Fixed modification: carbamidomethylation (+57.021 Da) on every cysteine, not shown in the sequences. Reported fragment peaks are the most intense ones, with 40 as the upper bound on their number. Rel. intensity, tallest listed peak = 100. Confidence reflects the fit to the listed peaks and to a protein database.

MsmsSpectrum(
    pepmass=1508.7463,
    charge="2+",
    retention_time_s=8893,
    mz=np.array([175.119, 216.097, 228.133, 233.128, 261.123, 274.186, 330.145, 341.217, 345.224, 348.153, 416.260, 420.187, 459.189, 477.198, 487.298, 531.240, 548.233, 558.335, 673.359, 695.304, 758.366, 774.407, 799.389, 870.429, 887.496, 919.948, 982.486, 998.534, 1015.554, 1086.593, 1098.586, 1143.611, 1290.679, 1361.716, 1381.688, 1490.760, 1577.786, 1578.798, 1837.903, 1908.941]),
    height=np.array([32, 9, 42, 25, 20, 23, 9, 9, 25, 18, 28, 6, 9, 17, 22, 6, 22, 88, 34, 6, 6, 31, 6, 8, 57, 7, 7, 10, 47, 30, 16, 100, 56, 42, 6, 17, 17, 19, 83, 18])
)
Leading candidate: QYAQTTSQSLAPYSEAFGAQLTDAAAAVR - 90%
Modifications: none
Calculated mass: 3015.4574 Da
Backbone bonds with an ion: 18 of 28
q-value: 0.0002
From protein: Apolipoprotein A-I (APOA1, B5XBH3)
Position in protein: 75-103
Taxon: Salmo salar
Measured neutral mass: 3015.478 Da
Cleavage: one end was not made by the enzyme
Order taken from the database: Q1-L10, P12-Y13
Labelled peaks: y1 at 175.119, y2 at 274.186, y3 at 345.224, y4 at 416.260, y5 at 487.298, y6 at 558.335, y7 at 673.359, y8 at 774.407, y9 at 887.496, y10 at 1015.554, y11 at 1086.593, y12 at 1143.611, y13 at 1290.679, y14 at 1361.716, y15 at 1490.760, y16 at 1577.786, y18 at 1837.903, y19 at 1908.941, y10-17 at 998.534, int. SQ at 216.097, int. PY-28 at 233.128, int. PY at 261.123, int. PYS-18 at 330.145, int. PYS at 348.153, int. PYSE at 477.198, int. PYSEA at 548.233, int. PYSEAF at 695.304, y16 13C at 1578.798

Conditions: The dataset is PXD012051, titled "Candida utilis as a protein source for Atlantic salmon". Sample organism: Salmo salar. Plasma diluted to 40 µg protein, in-solution trypsin digestion, ZipTip C18 cleanup; nanoLC on 50 cm Acclaim PepMap C18 coupled to Q Exactive, DDA top-10 HCD, label-free MS1 quantification with MaxQuant. Sample details: material: blood plasma. The proteins underwent trypsin digestion. The instrument used was Q Exactive.